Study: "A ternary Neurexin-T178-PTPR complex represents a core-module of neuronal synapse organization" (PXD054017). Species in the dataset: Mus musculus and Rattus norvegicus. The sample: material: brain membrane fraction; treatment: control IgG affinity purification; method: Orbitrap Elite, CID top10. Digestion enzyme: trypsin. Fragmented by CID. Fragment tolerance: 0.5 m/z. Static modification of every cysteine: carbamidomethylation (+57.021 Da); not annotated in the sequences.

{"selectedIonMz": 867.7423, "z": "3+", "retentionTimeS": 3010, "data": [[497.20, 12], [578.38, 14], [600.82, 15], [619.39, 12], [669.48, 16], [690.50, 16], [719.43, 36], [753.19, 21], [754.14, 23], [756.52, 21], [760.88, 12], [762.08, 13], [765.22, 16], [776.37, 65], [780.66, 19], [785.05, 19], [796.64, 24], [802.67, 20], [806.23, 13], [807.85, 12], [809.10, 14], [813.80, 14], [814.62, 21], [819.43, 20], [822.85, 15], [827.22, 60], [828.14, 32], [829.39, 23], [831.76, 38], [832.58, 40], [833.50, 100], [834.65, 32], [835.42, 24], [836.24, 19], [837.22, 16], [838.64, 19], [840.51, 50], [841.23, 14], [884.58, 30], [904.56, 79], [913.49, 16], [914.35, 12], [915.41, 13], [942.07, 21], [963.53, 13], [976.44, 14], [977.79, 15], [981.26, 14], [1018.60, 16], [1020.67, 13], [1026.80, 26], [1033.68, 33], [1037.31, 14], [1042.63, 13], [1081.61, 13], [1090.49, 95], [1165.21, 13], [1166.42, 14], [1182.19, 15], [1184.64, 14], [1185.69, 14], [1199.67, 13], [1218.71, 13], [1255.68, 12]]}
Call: ELEN(deam)HFLGGGEAGAQGEAGGPLSSTSK
P(correct): 75%
Ions assigned:
- y7, 719.43
- y8, 776.37
- y9, 833.50
- y10, 904.56
- y11, 1033.68
- y13, 1218.71
- y18++, 802.67
- b7, 884.58
- b12, 1255.68
- b15++, 756.52
- b16++, 785.05
- b20++, 942.07
- b17-H2O++, 840.51
- b19++ or a8, 913.49
- y12 or b23++, 1090.49
- b11 or b25++, 1184.64
- y9 isotope, 834.65